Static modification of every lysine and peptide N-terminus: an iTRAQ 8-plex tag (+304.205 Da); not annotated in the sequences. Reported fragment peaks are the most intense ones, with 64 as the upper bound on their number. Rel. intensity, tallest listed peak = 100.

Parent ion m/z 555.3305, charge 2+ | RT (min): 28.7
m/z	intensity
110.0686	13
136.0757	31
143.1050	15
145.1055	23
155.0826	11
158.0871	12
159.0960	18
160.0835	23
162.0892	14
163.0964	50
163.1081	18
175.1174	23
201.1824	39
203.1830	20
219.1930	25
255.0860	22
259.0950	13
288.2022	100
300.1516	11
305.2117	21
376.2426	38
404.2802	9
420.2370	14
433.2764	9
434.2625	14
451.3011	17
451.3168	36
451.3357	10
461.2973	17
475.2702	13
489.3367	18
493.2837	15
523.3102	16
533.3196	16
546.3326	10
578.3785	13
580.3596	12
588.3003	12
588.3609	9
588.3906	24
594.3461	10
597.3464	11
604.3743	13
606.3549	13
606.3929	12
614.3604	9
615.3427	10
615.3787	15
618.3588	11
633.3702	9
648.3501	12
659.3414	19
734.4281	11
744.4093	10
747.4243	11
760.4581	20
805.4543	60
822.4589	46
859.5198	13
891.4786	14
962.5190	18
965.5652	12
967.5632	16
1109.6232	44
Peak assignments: 175.1174 y1, 288.2022 y2, 734.4281 y6, 376.2426 b1, 523.3102 b2, 594.3461 b3, 822.4589 b5, 546.3326 p-H2O++, 300.1516 int(ALD), 305.2117 cleaved tag
Call: AFALDLR, probability 0.95
Molecular formula: C44[13C]7H84N13[15N]O13
Theoretical neutral mass: 1108.6547 Da
Precursor error: -7.5 ppm
Matched intensity: 23%
Backbone bonds with an ion: 5 of 6
Protein's organism: Thermococcus eurythermalis
Observed mass: 1108.646 Da
Order taken from the database: L4-D5

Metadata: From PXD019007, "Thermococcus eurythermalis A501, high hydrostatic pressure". Sample species: Thermococcus eurythermalis. The sample: strain: A501; material: cells; medium: Thermococcales rich medium; genome: CP008887-CP008888. Digestion protease: trypsin. MS instrument: TripleTOF 5600.